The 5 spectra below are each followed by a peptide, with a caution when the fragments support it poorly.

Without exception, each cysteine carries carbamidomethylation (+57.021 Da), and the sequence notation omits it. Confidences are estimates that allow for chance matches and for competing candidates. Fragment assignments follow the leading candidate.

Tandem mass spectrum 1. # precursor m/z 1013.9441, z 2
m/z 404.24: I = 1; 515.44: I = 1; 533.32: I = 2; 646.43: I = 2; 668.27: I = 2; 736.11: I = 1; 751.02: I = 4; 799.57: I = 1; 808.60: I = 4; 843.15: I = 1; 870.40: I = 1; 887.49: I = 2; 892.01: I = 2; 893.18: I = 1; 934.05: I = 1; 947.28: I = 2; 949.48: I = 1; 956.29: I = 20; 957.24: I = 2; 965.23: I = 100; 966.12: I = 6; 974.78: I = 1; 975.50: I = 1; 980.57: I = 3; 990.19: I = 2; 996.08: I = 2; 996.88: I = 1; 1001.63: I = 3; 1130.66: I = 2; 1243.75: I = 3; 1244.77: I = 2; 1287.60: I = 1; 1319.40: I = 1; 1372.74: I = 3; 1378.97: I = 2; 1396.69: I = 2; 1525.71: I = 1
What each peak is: 404.24: y4; 533.32: y5; 646.43: y6; 1001.63: y9; 1130.66: y10; 1243.75: y11; 1372.74: y12; 751.02: y13²⁺; 808.60: y14²⁺; 1396.69: b12-H3PO4; 1525.71: b13-H3PO4; 965.23: parent-H3PO4²⁺; 1244.77: y11+i
Top candidate: [+42.0106]-SDS[+79.9663]DKELENQIIEAGEK
Conf.: 90%
Other candidates: [+42.0106]-S[+79.9663]DSDKELENQIIEAGEK (confidence 10%)
Monoisotopic mass: 2025.8780 Da
Order not fixed by the main ion series: S1-S3, N9-I11, A14-K17

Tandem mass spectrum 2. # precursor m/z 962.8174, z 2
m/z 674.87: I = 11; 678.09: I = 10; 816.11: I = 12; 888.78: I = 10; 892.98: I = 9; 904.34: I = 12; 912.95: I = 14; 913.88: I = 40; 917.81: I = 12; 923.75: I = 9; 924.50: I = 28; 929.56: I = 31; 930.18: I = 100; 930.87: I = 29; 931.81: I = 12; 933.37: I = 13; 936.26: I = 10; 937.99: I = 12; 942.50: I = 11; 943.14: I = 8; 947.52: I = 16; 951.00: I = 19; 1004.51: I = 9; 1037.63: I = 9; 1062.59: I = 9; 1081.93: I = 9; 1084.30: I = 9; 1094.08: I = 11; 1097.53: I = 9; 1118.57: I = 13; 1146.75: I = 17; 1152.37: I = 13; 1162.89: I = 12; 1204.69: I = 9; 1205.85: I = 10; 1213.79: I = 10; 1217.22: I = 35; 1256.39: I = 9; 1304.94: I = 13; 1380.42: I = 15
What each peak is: 936.26: y7; 1152.37: y9; 1217.22: b10; 1380.42: b11; 913.88: parent-H3PO4²⁺
Top candidate: TFDELS[+79.9663]DTEVYEDS[+79.9663]D
Conf.: 40%
Other candidates: T[+79.9663]FDELSDTEVYEDS[+79.9663]D (confidence 40%)

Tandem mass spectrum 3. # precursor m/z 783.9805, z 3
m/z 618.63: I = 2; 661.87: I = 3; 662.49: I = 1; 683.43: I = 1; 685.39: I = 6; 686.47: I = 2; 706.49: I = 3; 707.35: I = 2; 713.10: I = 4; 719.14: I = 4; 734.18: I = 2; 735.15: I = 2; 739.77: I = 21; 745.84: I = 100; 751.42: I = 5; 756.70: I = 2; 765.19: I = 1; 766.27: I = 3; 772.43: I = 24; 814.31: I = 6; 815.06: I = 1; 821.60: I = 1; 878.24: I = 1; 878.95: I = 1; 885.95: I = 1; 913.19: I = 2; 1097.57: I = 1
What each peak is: 706.49: y8; 661.87: y13²⁺; 739.77: y15-H3PO4²⁺; 707.35: y8+i
Top candidate: QFS[+79.9663]HGHSS[+79.9663]PKFEDGASSAGTR
Conf.: 65%
Other candidates: QFS[+79.9663]HGHS[+79.9663]SPKFEDGASSAGTR (confidence 15%); QFSHGHS[+79.9663]S[+79.9663]PKFEDGASSAGTR (confidence 10%)

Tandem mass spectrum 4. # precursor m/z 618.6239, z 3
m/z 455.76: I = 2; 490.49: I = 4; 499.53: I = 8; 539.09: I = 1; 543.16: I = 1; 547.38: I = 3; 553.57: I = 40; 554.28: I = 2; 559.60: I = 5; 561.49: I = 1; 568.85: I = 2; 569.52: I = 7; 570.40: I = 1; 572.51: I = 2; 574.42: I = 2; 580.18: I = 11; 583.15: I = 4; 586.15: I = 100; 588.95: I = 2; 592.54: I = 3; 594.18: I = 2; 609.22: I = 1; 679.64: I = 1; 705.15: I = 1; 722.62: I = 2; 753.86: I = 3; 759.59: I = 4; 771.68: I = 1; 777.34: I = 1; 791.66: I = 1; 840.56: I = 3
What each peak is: 499.53: y8²⁺; 586.15: parent-H3PO4³⁺
Top candidate: RRPS[+79.9663]LS[+79.9663]PPPPYRDR
Conf.: 75%
Other candidates: RRPSLS[+79.9663]PPPPY[+79.9663]RDR (confidence 15%); RRPS[+79.9663]LSPPPPY[+79.9663]RDR (confidence 10%)

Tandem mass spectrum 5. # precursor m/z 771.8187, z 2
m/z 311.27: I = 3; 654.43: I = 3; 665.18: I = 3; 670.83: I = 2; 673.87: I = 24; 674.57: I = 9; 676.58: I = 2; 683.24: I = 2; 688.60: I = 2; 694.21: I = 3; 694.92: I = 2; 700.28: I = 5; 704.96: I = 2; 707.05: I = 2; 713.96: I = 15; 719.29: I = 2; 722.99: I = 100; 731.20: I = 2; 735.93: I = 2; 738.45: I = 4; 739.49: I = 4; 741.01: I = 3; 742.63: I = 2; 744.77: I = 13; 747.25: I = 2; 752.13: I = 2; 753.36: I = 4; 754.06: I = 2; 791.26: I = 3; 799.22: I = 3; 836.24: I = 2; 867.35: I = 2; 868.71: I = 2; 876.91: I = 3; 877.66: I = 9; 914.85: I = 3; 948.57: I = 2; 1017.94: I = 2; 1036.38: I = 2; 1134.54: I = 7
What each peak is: 1134.54: y10; 791.26: b7; 654.43: y6-H3PO4; 1036.38: y10-H3PO4; 311.27: b3-H3PO4; 722.99: parent-H3PO4²⁺
Top candidate: KIS[+79.9663]GPLDYSGS[+79.9663]MK
Conf.: 50%
Other candidates: KIS[+79.9663]GPLDYS[+79.9663]GSMK (confidence 35%)

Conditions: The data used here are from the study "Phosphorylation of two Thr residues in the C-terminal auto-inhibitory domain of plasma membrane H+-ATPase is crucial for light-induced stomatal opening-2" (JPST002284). The sample under study is from Arabidopsis thaliana. Guard cell protoplasts, TCA precipitation, urea lysis, reduction/alkylation, Lys-C/trypsin digestion, HAMMOC titania phosphopeptide enrichment, nanoLC C18 (80 min gradient), LTQ-Orbitrap DDA. Digested with trypsin. For these measurements the instrument was LTQ Orbitrap. Fragments were measured at unit resolution, so match them within 0.5 m/z.